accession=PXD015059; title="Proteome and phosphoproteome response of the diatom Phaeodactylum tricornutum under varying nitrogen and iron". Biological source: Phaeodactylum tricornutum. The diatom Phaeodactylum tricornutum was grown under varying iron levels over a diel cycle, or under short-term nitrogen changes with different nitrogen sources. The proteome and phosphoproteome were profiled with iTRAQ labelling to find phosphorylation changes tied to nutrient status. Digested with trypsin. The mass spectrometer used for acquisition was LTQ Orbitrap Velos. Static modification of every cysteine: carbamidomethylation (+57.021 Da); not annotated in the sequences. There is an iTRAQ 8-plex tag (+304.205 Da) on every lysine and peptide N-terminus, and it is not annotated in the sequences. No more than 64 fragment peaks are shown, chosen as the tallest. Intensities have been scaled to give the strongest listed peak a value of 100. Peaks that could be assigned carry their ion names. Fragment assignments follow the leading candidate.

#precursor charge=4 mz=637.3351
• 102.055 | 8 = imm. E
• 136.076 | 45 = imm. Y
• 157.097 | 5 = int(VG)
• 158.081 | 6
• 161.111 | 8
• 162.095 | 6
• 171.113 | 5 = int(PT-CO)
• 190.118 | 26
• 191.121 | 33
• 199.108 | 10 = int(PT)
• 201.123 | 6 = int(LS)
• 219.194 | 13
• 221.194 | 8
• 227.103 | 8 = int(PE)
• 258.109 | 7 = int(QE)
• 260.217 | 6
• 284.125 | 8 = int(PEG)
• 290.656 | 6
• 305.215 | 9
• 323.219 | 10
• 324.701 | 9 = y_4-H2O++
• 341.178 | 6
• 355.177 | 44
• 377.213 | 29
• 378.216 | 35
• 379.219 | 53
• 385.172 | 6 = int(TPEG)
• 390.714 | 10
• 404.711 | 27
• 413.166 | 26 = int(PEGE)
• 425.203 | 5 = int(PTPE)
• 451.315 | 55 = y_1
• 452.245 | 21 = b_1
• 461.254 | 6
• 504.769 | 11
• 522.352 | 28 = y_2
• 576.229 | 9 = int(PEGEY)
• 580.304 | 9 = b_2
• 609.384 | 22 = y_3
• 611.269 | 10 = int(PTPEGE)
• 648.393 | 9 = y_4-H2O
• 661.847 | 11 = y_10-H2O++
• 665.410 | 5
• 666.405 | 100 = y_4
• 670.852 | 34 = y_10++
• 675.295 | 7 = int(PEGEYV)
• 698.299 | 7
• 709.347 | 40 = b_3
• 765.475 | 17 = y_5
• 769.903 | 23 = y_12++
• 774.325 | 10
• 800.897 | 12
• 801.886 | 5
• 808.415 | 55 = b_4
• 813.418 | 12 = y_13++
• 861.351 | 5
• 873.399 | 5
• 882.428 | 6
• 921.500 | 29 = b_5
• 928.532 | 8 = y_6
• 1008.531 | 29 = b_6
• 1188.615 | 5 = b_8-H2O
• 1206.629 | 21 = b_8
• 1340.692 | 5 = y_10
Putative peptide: M(+15.99)QEVLSPTPEGEYVGSAK
Posterior probability: 99%
Also possible: none close
PTMs: oxidation on M1; Calculated mass: 2545.3195 Da; Precursor error: -3.2 ppm; Explained intensity: 64%; Cleavages seen: 13 of 17; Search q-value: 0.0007; From protein: Translation initiation factor IF-2, chloroplastic (PTTT1_LOCUS47509, A0A8J9XBY4); Protein positions: 423-440; Observed mass: 2545.311 Da